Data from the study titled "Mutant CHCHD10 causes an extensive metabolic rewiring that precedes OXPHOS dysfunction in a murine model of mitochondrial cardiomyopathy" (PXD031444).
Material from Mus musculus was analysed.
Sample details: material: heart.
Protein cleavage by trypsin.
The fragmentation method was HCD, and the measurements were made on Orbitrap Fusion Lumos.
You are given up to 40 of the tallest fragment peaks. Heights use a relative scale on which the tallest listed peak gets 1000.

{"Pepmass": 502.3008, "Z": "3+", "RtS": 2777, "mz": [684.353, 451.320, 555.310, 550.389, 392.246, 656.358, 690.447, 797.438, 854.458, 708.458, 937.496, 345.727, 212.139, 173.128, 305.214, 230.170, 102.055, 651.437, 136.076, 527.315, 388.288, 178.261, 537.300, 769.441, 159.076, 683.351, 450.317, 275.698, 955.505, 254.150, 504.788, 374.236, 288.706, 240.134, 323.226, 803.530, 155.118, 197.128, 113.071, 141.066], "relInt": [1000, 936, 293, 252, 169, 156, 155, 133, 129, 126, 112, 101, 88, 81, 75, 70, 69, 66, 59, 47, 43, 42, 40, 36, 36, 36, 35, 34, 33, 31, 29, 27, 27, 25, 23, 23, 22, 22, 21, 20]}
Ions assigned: 451.320: y1 +K(tmtpro) | 550.389: y2 +V | 275.698: y2^2 | 651.437: y3 +T | 708.458: y4 +G | 392.246: b1 +(tmtpro)-S | 555.310: b2 +Y | 684.353: b3 +E | 797.438: b4 +I | 854.458: b5 +G | 955.505: b6 +T | 690.447: y4-H2O | 345.727: y4-H2O^2 | 803.530: y5-H2O | 537.300: b2-H2O | 937.496: b6-H2O | 527.315: a2 | 656.358: a3 | 769.441: a4 | 141.066: GT-H2O internal | 159.076: GT internal | 102.055: immonium E | 136.076: immonium Y | 305.214: whole tag
Sequence: (tmtpro)-SYEIGTVK(tmtpro)
Est. probability: 0.99
PTMs: a TMTpro tag on the N-terminus and a TMTpro tag on K8 | Molecular formula: C56[13C]14H115N11[15N]4O20 | Intensity explained: 87% | Bonds covered: 7 of 7 | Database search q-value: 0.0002 | Neutral mass: 1503.881 Da | Stretches of unproven order: none